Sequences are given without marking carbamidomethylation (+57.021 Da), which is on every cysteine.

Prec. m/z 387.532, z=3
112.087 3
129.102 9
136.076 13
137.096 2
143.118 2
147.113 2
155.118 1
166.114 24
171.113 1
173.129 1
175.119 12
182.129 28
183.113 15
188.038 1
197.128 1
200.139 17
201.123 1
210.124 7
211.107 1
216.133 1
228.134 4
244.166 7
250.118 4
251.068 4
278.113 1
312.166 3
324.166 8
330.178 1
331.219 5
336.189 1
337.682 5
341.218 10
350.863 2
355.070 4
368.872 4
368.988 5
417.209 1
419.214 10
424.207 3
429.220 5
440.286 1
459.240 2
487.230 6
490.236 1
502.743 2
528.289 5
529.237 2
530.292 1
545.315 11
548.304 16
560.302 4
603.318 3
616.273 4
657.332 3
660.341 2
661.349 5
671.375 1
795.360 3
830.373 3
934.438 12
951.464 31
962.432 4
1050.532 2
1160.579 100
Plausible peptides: unassigned
Observed mass: 1159.574 Da

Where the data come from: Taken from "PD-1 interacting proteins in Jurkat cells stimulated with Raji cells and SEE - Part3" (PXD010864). The sample material stems from Homo sapiens. The digest was prepared with trypsin. What were the spectra measured on? Orbitrap Fusion Lumos. Multiply charged fragments may be listed at their singly charged m/z, since the data were charge-deconvoluted.